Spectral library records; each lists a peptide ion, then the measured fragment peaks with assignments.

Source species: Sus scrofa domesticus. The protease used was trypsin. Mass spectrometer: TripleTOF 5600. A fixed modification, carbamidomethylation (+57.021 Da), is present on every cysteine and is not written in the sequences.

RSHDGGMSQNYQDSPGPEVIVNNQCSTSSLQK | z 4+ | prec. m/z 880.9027
2255.003=24.29 <b21>
2042.854=88.96 <b19>
2014.856=11.85 <a19>
1943.786=71.00 <b18>
1717.698=37.52 <b16>
1546.597=13.82 <b14-NH3>
1477.626=13.83
1476.589=75.39 <b13>
1476.584=29.79
1365.631=29.83 <y12>
1349.600=9.88
1348.619=17.77 <y12-NH3>
1333.561=14.54
1277.563=13.82
1266.573=67.82 <y11>
1249.544=31.71 <y11-NH3>
1233.529=27.71 <b11>
1233.468=13.92
1152.533=33.57 <y10>
1135.494=17.77 <y10-NH3>
1078.479=36.96 <b20^2>
1070.443=45.14 <b10>
1038.553=9.99
1038.481=33.25 <y9>
1021.451=29.35 <y9-NH3>
958.415=14.04
956.393=32.67 <b9>
928.401=18.01 <a9>
910.428=100.00 <y8>
894.459=11.85
828.338=21.72 <b8>
810.346=17.77 <b8-H2O>
800.341=9.88 <a8>
782.328=38.65 <b14^2>
773.321=9.88 <b14-H2O^2>
750.403=86.43 <y7>
741.324=45.34 <b7>
713.314=19.75 <a7>
692.389=15.80
663.364=19.75 <y6>
617.259=19.75 <b11^2>
610.271=13.83 <b6>
593.331=15.28 <int. PGPEVI>
562.318=29.61 <y5>
535.729=27.37 <b10^2>
496.222=47.95 <b4>
480.243=32.45 <int. PGPEV>
478.712=9.88 <b9^2>
475.285=37.23 <y4>
469.708=9.98
452.252=23.23
405.668=15.80 <b8-H2O^2>
398.222=15.52
381.179=38.35 <int. PGPE>
371.177=9.88
353.181=23.46
326.171=15.34 <int. PEV>
305.639=11.85 <b6^2>
284.126=11.85 <int. GPE>
275.166=10.47 <y2>
258.146=19.75 <y2-NH3>
257.159=9.88 <y2-H2O>
227.102=15.81 <int. PE>
199.104=17.77
Probability: 99%

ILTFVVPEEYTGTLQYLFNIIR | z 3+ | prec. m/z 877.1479
1438.791=20.34 <y12>
1432.718=5.69 <b13-H2O>
1420.796=5.08 <y12-H2O>
1337.761=33.98 <y11>
1319.751=7.49 <y11-H2O>
1280.716=8.58 <y10>
1224.602=3.39
1182.526=6.78
1179.689=23.73 <y9>
1087.551=5.08
1066.601=100.00 <y8>
1050.567=5.08
1049.586=15.26 <y8-NH3>
1048.579=5.08
1028.538=8.47 <y17^2>
1019.463=20.45
1010.547=6.78 <b9-H2O>
979.006=20.34 <y16^2>
970.495=8.47 <y16-NH3^2>
970.008=5.08 <y16-H2O^2>
938.545=88.18 <y7>
891.416=5.08
873.417=6.78
859.393=8.47
778.334=6.78
775.481=61.04 <y6>
767.439=6.78
760.315=20.34
673.425=15.26 <b6>
662.401=52.54 <y5>
655.429=10.17 <b6-H2O>
651.343=5.08
619.285=5.08
602.244=13.56
574.360=15.26 <b5>
560.340=20.36
556.350=11.87 <b5-H2O>
542.344=6.78
519.208=16.94 <int. PEEY>
515.328=20.34 <y4>
491.223=8.58
461.274=13.66 <int. LTFV>
457.281=19.56 <b4-H2O>
447.260=8.47 <int. TFVV>
362.213=8.47
356.144=30.52 <int. PEE>
348.194=20.95
344.195=10.17
328.218=13.38 <b3>
310.215=11.87 <b3-H2O>
288.201=13.56 <y2>
249.124=16.94 <int. TF>
227.175=15.26 <b2>
227.103=10.27 <int. PE>
221.130=8.47 <int. TF-CO>
215.138=5.08 <int. LT>
199.181=13.56 <a2>
199.112=8.47
197.126=5.08 <int. VP>
175.122=15.05 <y1>
159.090=6.78
136.076=15.26 <Y immonium>
129.102=8.47
120.081=13.56 <F immonium>
Probability: 99%

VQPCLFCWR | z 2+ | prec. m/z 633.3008
1683.850=11.14
1458.805=1.11
1247.638=2.91
1149.503=2.60 <y8-NH3>
1100.586=1.26
1038.464=100.00 <y7>
1021.434=2.94 <y7-NH3>
1001.521=2.39
984.476=1.63
947.450=3.11
943.432=1.11
942.450=1.30
941.416=14.04 <y6>
886.480=1.54
847.441=2.04
829.371=1.81
798.355=1.84
792.418=1.75
791.401=1.50
782.373=1.30
781.382=10.42 <y5>
774.376=1.48
758.363=3.13
752.403=1.89
749.438=3.26
697.315=1.91
693.354=1.64
692.862=1.64
678.279=1.30 <int. PCLFC>
668.302=9.01 <y4>
662.403=1.83
645.327=1.13
636.310=1.11
624.343=1.11
615.782=2.02
611.310=1.11
588.288=1.11
574.756=1.67
562.292=3.46
561.958=7.18
521.231=3.10 <y3>
519.738=29.10 <y7^2>
518.250=1.83
511.258=1.11
504.210=1.30 <y3-NH3>
490.246=1.67
471.214=1.11 <y6^2>
371.175=2.39 <int. PCL>
369.120=2.17
361.193=1.12 <y2>
294.168=1.46
258.090=5.25 <int. PC>
246.130=1.11
230.092=2.85
228.134=12.66 <b2>
211.109=5.30 <b2-NH3>
200.139=2.73 <a2>
194.079=2.17
187.144=4.74
175.120=1.48 <y1>
141.102=1.11
136.076=1.64
117.101=3.08
110.071=1.48
Probability: 99%